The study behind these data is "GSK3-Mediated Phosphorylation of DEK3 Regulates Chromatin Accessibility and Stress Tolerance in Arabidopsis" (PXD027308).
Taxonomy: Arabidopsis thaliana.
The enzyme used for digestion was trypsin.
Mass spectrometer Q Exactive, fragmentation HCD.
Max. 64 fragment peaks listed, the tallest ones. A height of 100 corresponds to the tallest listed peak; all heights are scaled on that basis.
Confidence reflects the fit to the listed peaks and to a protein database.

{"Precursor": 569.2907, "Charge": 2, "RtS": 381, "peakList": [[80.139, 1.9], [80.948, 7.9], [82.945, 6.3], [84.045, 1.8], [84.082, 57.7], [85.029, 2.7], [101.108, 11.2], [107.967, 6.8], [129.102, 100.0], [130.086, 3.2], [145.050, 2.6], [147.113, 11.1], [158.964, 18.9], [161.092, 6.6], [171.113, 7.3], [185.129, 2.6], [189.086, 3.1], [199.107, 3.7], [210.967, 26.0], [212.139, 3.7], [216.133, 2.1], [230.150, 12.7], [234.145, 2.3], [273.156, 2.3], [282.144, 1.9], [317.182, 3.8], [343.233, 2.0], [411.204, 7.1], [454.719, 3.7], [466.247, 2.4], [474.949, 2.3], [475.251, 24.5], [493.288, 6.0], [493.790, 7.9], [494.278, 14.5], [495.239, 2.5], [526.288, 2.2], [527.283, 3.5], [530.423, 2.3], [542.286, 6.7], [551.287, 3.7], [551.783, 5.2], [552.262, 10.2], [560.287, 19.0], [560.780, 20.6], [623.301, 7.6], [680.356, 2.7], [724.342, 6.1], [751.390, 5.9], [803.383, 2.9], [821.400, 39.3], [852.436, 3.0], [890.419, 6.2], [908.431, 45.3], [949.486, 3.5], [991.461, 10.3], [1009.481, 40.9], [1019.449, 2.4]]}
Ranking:
1. KTSPTAGSSSSK (99%)
Modifications: none
Theoretical neutral mass: 1136.5673 Da
Explained intensity: 71%
Bonds covered: 9 of 11
Fragment annotation: 147.113 y1 | 234.145 y2 | 495.239 y5 | 552.262 y6 | 623.301 y7 | 724.342 y8 | 821.400 y9 | 411.204 y9++ | 908.431 y10 | 454.719 y10++ | 1009.481 y11 | 230.150 b2 | 317.182 b3 | 991.461 b11 | 129.102 y1-H2O | 130.086 y1-NH3 | 216.133 y2-H2O | 803.383 y9-H2O | 890.419 y10-H2O | 212.139 b2-H2O | 101.108 a1 | 560.287 prec-H2O++ | 560.780 prec-NH3++ | 161.092 internal-TS-CO | 171.113 internal-PT-CO | 189.086 internal-TS | 199.107 internal-PT | 84.082 immonium K-NH3